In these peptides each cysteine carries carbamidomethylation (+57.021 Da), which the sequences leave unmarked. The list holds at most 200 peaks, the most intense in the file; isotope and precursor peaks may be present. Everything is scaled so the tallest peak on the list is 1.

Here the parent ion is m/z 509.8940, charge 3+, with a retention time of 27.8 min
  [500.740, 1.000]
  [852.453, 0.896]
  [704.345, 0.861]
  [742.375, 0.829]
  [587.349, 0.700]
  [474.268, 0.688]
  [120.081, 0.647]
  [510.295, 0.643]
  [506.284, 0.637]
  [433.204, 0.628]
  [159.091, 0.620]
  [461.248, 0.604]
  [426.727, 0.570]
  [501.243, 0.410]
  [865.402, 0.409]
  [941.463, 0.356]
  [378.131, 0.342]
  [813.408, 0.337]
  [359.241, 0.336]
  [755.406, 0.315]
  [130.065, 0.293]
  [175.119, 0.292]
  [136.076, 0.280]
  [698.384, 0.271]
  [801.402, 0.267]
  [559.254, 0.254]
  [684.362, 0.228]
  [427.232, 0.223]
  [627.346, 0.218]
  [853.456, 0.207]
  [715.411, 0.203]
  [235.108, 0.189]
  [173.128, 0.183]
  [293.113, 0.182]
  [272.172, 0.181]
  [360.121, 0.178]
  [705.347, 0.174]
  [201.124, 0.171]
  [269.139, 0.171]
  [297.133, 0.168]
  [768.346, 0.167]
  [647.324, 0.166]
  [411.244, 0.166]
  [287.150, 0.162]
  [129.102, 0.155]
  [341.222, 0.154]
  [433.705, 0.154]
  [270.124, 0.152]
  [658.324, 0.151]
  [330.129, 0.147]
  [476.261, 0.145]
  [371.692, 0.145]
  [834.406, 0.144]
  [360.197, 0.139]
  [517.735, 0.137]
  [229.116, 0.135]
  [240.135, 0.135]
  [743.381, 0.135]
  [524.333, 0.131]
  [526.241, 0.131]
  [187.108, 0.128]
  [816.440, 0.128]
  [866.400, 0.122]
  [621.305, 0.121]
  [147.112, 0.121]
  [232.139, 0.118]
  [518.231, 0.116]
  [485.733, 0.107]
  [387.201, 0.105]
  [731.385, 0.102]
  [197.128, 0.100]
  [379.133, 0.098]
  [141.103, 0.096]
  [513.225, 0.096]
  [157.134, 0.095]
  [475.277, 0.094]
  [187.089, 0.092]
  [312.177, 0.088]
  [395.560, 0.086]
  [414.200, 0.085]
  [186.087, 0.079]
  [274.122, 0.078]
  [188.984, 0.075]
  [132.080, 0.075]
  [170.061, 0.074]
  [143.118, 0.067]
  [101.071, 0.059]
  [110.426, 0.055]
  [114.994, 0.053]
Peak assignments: y(6)-CH4SO+ at 704.345, F immonium at 120.081, y(4)+ at 506.284, y(7)++ at 433.204, W immonium at 159.091, y(7)+ at 865.402, b(3)+ at 378.131, y(1)+ at 175.119, y(7)-CH4SO+ at 801.402, a(2)+ at 235.108, y(2)+ at 272.172, b(3)-H2O+ at 360.121, y(6)-CH4SO+ isotope at 705.347, y(6)+ at 768.346, y(7)++ isotope at 433.705, internal-DDV at 330.129, y(8)-NH3++ at 517.735, y(8)++ at 526.241, y(7)+ isotope at 866.400, y(5)+ at 621.305, b(3)+ isotope at 379.133
Top hit: FDDVWPM[Oxidation]DPHPR
How sure: 99%
Other contenders: -
Elemental formula: C69H94N18O20S
Matched intensity: 30%
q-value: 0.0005
Protein: HCLS1-associated protein X-1 (HAX1, O00165)
Protein positions: 169-180
Taxon: Homo sapiens
Neutral mass: 1526.660 Da
Residues the ladder does not order: F1-D3, P9-H10

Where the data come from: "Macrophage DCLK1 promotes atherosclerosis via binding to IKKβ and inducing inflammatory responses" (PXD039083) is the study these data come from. The sample was taken from Homo sapiens. Peptides were produced with trypsin as the protease. MS/MS on Q Exactive Plus, fragmentation by HCD.